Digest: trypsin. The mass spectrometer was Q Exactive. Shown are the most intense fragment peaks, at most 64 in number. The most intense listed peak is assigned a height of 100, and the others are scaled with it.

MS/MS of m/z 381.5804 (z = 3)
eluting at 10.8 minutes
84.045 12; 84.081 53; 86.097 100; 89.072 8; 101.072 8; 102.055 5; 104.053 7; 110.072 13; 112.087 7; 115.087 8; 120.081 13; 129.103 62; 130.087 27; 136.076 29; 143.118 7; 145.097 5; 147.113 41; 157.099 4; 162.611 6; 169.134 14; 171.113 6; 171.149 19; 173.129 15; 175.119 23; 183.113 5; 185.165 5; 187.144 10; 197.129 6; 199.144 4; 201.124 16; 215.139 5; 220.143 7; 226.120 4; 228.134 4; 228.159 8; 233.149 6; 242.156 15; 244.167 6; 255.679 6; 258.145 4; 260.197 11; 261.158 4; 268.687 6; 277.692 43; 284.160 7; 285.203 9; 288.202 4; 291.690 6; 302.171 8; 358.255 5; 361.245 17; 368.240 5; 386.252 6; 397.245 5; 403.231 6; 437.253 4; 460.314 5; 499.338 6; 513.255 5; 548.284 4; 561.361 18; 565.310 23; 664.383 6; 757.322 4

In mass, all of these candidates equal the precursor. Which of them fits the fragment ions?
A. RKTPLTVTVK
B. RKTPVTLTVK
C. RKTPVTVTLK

The peptide is RKTPVTVTLK (C).

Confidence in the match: firm, 99%
Annotation:
m/z 84.081: K-17 immonium
m/z 86.097: L/I immonium
m/z 112.087: R-17 immonium
m/z 129.103: y1-18
m/z 130.087: y1-17
m/z 147.113: y1
m/z 233.149: b4-18^2
m/z 242.156: b4^2
m/z 260.197: y2
m/z 284.160: TVT-18 internal
m/z 285.203: b2
m/z 291.690: b5^2
m/z 302.171: TVT internal
m/z 358.255: a3
m/z 361.245: y3
m/z 368.240: b3-18
m/z 386.252: b3
m/z 397.245: PVTV internal
m/z 460.314: y4
m/z 561.361: y5